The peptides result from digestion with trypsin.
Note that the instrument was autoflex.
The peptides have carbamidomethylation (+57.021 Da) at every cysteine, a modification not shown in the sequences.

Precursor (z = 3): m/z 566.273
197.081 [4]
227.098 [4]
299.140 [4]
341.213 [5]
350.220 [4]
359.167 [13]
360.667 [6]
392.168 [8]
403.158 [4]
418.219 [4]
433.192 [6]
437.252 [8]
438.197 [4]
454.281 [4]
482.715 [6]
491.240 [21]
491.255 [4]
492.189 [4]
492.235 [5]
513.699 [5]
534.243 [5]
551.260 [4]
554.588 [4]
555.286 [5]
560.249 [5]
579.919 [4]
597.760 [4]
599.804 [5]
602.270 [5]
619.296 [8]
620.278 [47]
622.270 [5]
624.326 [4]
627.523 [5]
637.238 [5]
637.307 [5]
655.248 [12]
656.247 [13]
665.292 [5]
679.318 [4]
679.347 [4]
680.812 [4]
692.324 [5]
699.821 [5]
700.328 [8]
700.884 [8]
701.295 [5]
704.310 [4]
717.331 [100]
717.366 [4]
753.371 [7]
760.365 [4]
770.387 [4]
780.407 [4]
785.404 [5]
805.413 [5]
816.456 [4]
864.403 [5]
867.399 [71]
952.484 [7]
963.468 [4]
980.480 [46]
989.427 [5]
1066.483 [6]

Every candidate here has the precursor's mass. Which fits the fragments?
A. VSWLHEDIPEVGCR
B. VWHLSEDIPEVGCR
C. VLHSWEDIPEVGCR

It is C, VLHSWEDIPEVGCR.

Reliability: near certain
Ion assignments: 350.220: b3, 359.167: y6++, 392.168: y3, 403.158: internal-SWE, 437.252: b4, 491.240: y4, 602.270: y5-H2O, 620.278: y5, 622.270: y10-NH3++, 665.292: y11-H2O++, 717.331: y6, 867.399: b7, 952.484: a8, 980.480: b8